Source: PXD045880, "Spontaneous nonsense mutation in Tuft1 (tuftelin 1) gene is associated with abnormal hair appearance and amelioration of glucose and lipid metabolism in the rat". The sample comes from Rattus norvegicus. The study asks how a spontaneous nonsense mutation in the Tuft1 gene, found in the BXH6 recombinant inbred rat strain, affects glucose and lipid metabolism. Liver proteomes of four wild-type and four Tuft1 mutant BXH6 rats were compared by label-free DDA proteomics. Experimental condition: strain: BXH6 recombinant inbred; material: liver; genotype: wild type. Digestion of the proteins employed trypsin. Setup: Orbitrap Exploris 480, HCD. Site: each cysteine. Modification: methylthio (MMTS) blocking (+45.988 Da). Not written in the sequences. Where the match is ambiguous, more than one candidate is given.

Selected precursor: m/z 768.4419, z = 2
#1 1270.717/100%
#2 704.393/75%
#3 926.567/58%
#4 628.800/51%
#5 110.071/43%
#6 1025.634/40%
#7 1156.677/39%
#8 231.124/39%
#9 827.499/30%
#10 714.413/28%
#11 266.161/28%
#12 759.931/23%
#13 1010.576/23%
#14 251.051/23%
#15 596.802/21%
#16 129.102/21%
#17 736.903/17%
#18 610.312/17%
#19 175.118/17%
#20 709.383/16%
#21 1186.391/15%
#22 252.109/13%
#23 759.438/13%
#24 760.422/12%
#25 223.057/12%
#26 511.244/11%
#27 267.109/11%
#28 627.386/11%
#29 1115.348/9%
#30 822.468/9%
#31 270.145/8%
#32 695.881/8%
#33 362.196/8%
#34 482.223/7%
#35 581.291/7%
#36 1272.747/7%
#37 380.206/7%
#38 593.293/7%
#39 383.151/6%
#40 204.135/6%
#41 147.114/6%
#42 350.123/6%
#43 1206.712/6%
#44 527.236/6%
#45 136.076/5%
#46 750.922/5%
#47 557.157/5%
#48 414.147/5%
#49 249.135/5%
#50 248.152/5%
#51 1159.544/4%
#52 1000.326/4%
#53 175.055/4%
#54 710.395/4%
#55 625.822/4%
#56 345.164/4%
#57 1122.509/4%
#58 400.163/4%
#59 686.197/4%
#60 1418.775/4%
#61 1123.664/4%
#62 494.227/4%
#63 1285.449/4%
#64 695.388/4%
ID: KHNMVVISPILER - firm, 99%
Monoisotopic mass: 1534.8654 Da | Matched intensity: 61% | Backbone bonds with an ion: 9 of 12 | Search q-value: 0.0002 | Organism: Rattus norvegicus | Residues the ladder does not order: P9-E12
Assigned peaks: 110.071 is imm H, 175.118 is y1+, 248.152 is b2-H2O+, 249.135 is b2-NH3+, 252.109 is internal HN, 266.161 is b2+, 362.196 is b3-H2O+, 380.206 is b3+, 383.151 is internal HNM, 511.244 is b4+, 610.312 is b5+, 627.386 is y5+, 695.388 is y12-H2O++, 695.881 is y12-NH3++, 704.393 is y12++, 709.383 is b6+, 714.413 is y6+, 759.438 is parent-H2O++, 759.931 is parent-NH3++, 822.468 is b7+, 827.499 is y7+, 926.567 is y8+, 1025.634 is y9+, 1156.677 is y10+, 1270.717 is y11+